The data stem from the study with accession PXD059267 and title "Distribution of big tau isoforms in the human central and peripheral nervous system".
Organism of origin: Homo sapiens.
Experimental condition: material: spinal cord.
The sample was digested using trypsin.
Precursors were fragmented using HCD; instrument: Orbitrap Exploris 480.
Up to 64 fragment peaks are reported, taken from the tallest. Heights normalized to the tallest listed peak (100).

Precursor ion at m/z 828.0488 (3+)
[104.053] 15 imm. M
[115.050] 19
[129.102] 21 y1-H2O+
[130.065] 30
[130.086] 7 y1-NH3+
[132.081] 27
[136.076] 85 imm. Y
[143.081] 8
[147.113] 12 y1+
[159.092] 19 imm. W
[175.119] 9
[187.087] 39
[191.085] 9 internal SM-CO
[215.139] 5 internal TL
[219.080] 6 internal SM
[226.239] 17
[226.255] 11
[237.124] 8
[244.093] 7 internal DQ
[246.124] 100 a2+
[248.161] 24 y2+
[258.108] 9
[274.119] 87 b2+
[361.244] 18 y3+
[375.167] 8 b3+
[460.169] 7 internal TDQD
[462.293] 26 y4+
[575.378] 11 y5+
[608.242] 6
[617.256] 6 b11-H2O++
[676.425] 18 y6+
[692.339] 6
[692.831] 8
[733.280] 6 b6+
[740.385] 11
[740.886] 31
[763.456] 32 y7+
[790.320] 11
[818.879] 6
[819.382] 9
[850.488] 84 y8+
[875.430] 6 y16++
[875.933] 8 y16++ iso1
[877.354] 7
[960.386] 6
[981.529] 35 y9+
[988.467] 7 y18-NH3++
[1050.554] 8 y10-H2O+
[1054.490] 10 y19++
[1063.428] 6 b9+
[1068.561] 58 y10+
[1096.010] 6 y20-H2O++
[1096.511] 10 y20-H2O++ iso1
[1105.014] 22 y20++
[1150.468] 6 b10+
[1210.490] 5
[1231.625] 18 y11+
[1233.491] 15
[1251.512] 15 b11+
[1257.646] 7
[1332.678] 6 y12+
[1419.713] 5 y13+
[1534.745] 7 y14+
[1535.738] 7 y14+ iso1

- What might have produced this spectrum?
  SWTDQDSKDSTYSMSSTLTLTK
Confidence in the match: 99%